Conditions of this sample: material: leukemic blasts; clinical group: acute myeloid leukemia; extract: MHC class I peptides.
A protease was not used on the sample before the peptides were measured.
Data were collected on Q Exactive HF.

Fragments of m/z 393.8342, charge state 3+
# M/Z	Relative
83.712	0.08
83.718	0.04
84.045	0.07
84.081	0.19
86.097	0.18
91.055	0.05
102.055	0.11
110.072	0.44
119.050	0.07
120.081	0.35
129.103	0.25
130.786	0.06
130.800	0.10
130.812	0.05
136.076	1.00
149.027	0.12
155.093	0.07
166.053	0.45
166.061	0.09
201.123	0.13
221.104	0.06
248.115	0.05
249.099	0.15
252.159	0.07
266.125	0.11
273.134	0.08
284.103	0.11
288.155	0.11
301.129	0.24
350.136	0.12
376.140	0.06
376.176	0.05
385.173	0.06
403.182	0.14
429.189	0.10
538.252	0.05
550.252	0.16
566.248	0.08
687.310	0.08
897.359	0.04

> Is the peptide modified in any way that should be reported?
Yes. On the peptide: oxidation on M9.

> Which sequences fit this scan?
YHQHFDSVM(ox)
Confidence: firm
Alternatives: none found

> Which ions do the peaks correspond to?
166.053 y1, 301.129 b2, 429.189 b3, 566.248 b4, 102.055 y1-CH4SO, 201.123 y2-CH4SO, 288.155 y3-CH4SO, 403.182 y4-CH4SO, 550.252 y5-CH4SO, 687.310 y6-CH4SO, 897.359 b7-H2O, 273.134 a2, 538.252 a4, 266.125 HQ internal, 350.136 FDS internal, 84.045 imm. Q-NH3, 110.072 imm. H, 120.081 imm. F, 136.076 imm. Y

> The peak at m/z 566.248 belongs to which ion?
Peak m/z 566.248 -> b4: the first 4 residues (YHQH), charge 1+.

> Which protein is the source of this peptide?
MOB kinase activator 1A (MOB1A, Q9H8S9), residues 163 to 171.

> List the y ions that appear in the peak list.
y1.

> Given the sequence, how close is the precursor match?
Theoretical m/z 393.8344; mass error -0.6 ppm.